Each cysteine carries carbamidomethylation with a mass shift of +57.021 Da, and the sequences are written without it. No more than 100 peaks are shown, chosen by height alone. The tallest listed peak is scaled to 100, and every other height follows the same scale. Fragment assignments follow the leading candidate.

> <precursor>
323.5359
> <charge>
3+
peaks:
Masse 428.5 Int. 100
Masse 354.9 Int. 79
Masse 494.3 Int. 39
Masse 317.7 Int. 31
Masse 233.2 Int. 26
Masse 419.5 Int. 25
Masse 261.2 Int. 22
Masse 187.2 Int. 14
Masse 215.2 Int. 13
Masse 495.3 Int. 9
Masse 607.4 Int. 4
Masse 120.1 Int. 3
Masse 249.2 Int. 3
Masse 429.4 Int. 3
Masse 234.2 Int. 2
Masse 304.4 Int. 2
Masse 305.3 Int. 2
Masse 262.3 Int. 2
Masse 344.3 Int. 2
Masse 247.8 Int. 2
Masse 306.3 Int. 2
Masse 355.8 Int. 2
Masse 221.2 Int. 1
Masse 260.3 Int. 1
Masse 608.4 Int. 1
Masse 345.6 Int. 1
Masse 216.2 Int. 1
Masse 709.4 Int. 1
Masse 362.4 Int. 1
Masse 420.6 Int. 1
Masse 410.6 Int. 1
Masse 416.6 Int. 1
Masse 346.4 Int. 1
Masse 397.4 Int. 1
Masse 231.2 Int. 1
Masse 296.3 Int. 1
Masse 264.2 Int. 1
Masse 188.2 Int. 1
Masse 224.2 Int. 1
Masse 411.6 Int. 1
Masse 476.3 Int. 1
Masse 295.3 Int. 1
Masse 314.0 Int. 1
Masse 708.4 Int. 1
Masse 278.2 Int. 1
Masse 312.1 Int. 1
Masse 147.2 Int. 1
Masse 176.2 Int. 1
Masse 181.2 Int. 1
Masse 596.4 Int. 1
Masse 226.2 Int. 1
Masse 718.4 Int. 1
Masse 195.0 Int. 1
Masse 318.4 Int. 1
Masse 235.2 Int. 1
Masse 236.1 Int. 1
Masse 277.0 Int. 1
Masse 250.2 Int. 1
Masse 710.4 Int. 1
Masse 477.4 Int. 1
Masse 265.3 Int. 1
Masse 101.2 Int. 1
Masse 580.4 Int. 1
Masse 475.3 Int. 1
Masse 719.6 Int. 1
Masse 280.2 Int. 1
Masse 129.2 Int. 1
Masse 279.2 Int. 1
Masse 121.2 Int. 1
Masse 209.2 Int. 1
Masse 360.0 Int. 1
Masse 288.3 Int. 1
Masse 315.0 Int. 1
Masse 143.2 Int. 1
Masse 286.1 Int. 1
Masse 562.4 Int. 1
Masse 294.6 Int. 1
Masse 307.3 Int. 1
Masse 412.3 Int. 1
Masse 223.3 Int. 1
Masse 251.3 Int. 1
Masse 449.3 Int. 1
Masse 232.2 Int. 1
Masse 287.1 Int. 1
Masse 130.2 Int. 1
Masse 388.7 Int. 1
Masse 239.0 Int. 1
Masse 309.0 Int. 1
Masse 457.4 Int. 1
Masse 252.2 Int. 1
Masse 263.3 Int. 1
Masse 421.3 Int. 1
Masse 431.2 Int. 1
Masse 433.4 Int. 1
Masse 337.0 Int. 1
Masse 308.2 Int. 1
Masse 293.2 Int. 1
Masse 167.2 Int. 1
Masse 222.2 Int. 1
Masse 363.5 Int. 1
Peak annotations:
494.3 y4
607.4 y5
304.4 y5(2+)
354.9 y6(2+)
428.5 y7(2+)
261.2 b2
419.5 y7-18(2+)
233.2 a2
317.7 parent-18(3+)
120.1 imm. F
495.3 y4 M+1
608.4 y5 M+1
Hits: {"IFTLPHLK": "99%"}
Modifications: none
Theoretical neutral mass: 967.5855 Da
Mass error: +0.4 ppm
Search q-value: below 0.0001
Order not fixed by the main ion series: P5-K8

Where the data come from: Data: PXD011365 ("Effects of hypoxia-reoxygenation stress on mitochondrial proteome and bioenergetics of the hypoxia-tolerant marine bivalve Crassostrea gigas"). Species of origin: Magallana gigas. Sample details: material: gill mitochondria; extract: phosphoprotein-enriched mitochondrial proteins. The proteins were cleaved with trypsin. The fragment scans are low resolution (about ±0.5 m/z).